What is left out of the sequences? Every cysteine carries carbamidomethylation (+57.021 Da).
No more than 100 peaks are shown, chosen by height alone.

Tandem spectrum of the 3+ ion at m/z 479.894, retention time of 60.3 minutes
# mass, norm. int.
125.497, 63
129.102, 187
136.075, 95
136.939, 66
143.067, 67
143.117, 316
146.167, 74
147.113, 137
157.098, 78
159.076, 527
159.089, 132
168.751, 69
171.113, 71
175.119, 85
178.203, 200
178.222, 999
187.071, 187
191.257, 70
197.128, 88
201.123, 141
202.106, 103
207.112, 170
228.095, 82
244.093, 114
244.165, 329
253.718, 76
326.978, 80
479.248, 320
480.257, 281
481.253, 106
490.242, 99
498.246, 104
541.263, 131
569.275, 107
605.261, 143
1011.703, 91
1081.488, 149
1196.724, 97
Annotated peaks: 147.11 is y1 +K, 244.17 is y2 +P, 490.24 is y4 +DM, 605.26 is y5 +D, 1081.49 is y8 +SFK[+114.0429], 541.26 is y8^2, 187.07 is b2 +DA, 244.09 is b3 +G, 129.10 is y1-18, 159.08 is a2
Interpretation: DAGLSFK[+114.0429]DDMPK
Est. probability: 99%
PTMs: a diglycine remnant of ubiquitin on K7 | Calculated mass: 1436.6606 Da | Matched intensity: 32% | Backbone bonds with an ion: 7 of 11 | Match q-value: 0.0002 | Taxon: Homo sapiens | Stretches of unproven order: D1-A2, S5-K7, D9-M10

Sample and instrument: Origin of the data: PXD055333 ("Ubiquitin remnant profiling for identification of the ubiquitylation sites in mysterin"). The material is from Homo sapiens. Recorded for this sample: strain: HEK293T; material: cells; genotype: mysterin RING finger and RZ finger mutant (H4014N/H4509A) overexpression; extract: K-ε-GG ubiquitin remnant peptide enrichment. Proteins were subjected to digestion with trypsin. Acquired on Orbitrap Fusion Lumos with HCD.